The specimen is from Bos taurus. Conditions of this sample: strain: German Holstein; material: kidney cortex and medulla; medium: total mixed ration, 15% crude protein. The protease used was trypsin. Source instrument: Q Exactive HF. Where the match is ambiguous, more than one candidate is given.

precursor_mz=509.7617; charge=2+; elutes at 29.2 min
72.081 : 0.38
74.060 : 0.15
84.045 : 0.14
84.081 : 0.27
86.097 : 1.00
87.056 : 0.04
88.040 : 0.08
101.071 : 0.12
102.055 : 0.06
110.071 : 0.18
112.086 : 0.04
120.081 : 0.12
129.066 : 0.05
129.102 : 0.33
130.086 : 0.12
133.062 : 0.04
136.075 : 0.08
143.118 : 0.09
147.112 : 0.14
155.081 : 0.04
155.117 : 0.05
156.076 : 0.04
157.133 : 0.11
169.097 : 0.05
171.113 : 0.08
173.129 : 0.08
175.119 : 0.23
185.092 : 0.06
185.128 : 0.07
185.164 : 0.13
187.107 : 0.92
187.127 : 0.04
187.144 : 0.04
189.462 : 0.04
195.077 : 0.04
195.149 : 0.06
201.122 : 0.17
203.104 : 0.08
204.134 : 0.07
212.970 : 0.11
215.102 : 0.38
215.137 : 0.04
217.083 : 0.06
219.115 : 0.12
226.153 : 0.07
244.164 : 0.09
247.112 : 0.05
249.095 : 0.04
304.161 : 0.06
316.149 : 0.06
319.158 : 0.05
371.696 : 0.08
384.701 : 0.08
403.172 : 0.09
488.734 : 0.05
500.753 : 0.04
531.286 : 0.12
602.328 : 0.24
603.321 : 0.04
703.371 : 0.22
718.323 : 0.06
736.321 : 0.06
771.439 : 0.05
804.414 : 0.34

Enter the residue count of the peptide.
Number of residues: 9.

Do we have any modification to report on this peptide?
Negative.

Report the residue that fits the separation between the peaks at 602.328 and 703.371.
The residue mass of threonine (T) is 101.048, which matches the gap of 101.043.

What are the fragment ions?
72.081	immonium V
74.060	immonium T
84.045	immonium E-18
86.097	immonium L/I
87.056	immonium N
88.040	a(1)
102.055	immonium E
112.086	immonium R-17
173.129	int VT-28
175.119	y(1)
185.092	int TT-18
187.107	a(2)
201.122	int VT
203.104	int TT
215.102	b(2)
304.161	y(2)
316.149	b(3)
500.753	p-18^2
531.286	y(4)
602.328	y(5)
703.371	y(6)
804.414	y(7)

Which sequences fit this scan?
DVTTANLER
Match probability: 0.99

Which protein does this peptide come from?
Rap guanine nucleotide exchange factor 3 (RAPGEF3, A0AAA9STU5), residues 758 to 766.

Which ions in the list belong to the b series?
b2 and b3.